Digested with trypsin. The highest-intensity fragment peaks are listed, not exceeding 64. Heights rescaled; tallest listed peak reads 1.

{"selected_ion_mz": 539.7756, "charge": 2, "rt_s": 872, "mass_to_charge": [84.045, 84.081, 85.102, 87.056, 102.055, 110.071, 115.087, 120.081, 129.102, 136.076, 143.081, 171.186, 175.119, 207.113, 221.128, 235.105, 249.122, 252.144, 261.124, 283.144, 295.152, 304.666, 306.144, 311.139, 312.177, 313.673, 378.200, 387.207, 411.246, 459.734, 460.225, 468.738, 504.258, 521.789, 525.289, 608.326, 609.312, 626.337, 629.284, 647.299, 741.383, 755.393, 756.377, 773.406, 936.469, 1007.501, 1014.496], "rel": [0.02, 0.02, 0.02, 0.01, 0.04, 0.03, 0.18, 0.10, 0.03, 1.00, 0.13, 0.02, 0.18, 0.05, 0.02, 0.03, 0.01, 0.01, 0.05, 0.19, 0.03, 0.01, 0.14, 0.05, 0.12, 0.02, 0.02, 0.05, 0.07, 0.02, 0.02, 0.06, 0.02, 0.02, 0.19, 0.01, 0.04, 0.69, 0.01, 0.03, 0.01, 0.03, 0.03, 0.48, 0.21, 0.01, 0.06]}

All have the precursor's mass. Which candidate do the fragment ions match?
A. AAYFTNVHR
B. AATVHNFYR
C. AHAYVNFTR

Choice A, AAYFTNVHR.

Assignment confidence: near certain, 99%
Annotation: y1 (175.12), y2 (312.18), y3 (411.25), y4 (525.29), y5 (626.34), y5^2 (313.67), y6 (773.41), y6^2 (387.21), y7 (936.47), y7^2 (468.74), y8 (1007.50), y8^2 (504.26), b2 (143.08), b3 (306.14), y2-17 (295.15), y5-18 (608.33), y5-17 (609.31), y5-18^2 (304.67), y6-18 (755.39), y6-17 (756.38), y6-18^2 (378.20), y7-18^2 (459.73), y7-17^2 (460.23), a2 (115.09), FT-28 internal (221.13), FT internal (249.12), YF-28 internal (283.14), YF internal (311.14), N immonium (87.06), H immonium (110.07), F immonium (120.08), Y immonium (136.08)